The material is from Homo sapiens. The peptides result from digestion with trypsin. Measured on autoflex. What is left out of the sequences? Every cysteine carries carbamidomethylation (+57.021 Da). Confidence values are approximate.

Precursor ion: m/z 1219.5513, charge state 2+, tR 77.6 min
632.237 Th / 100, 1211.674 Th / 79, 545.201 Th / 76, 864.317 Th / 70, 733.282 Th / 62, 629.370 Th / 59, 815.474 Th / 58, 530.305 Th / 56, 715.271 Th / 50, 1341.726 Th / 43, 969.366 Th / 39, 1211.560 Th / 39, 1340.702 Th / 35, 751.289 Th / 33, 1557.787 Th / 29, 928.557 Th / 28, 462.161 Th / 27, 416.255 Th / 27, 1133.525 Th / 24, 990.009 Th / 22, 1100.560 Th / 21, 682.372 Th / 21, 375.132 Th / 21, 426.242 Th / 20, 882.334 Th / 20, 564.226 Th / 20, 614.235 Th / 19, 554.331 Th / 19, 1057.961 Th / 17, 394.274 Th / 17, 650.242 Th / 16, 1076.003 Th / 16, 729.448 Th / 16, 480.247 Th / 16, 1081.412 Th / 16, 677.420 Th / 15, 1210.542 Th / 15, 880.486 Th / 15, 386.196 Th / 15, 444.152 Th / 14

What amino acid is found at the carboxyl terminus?
Arginine, R.

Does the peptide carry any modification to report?
Yes, the peptide bears acetylation on the N-terminus.

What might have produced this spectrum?
[+42.0106]-MNSSTSTMSEEPDALSVVNQLR - confident

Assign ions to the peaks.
[(632.237, "b6-H2O"), (1211.674, "y11"), (545.201, "b5-H2O"), (864.317, "b8-H2O"), (733.282, "b7-H2O"), (629.370, "y5"), (815.474, "y7"), (530.305, "y4"), (969.366, "b9"), (1340.702, "y12"), (751.289, "b7"), (928.557, "y8"), (462.161, "b4"), (416.255, "y3"), (375.132, "b3"), (882.334, "b8"), (650.242, "b6"), (1076.003, "y20^2+"), (1210.542, "parent-H2O^2+"), (444.152, "b4-H2O")]